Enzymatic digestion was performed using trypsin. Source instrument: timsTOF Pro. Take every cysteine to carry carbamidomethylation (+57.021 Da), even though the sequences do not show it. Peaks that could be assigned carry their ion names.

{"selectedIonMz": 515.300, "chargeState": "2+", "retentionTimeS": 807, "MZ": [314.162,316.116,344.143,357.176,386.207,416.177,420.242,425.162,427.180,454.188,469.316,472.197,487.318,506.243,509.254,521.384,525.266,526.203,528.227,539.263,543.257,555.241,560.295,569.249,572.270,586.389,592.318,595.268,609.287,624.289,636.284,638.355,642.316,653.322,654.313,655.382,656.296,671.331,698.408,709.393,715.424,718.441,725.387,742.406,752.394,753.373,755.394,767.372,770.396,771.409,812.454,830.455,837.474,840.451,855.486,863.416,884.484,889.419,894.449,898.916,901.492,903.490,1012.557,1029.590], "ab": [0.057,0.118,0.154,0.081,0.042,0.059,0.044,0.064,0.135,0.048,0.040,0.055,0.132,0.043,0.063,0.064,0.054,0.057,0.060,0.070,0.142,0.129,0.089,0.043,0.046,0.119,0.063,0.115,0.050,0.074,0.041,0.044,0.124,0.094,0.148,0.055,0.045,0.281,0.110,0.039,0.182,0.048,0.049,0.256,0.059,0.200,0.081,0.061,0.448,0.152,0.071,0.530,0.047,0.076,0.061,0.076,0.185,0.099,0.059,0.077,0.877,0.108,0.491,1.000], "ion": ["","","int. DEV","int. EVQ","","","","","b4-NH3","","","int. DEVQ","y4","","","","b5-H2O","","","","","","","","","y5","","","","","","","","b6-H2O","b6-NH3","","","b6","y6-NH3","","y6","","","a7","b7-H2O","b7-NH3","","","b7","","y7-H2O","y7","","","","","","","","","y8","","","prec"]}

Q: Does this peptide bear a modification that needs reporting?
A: No modification to report.

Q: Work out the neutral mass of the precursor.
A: 1028.585 Da, found by subtracting 1.00728 from the m/z and multiplying the difference by 2.

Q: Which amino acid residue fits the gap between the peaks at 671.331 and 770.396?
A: A difference of 99.065 is observed; it matches valine (V), residue mass 99.068.

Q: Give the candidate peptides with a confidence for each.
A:
1. KADEVQVLK	high

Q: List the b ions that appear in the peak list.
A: b6 and b7.

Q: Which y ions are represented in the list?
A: y4, y5, y6, y7 and y8.